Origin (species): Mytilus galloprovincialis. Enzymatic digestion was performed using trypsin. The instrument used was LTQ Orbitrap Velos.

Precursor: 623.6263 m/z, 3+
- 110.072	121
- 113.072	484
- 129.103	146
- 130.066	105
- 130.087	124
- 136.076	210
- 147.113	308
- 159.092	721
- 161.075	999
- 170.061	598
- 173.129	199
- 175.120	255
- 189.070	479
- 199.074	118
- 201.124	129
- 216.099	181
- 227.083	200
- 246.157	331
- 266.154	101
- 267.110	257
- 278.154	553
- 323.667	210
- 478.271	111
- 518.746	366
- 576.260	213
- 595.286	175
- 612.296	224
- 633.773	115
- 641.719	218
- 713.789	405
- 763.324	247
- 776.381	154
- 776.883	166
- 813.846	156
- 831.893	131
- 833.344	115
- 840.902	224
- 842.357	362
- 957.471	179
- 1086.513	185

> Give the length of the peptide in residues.
Number of residues: 17.

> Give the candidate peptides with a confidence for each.
GMESAGIHETTYNSIMK
ID confidence: 85%
Other contenders: GMESAGLHETTYNSIMK (10%)

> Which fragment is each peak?
imm. H: 110.07
y1-H2O: 129.10
y1-NH3: 130.09
imm. Y: 136.08
y1: 147.11
a2: 161.08
b2: 189.07
internal SAG: 216.10
y2: 278.15
y4: 478.27
y10 2+: 612.30
y14 2+: 776.38
y14 2+ isotope: 776.88
y15-H2O 2+: 831.89
y15 2+: 840.90
y8: 957.47
y9: 1086.51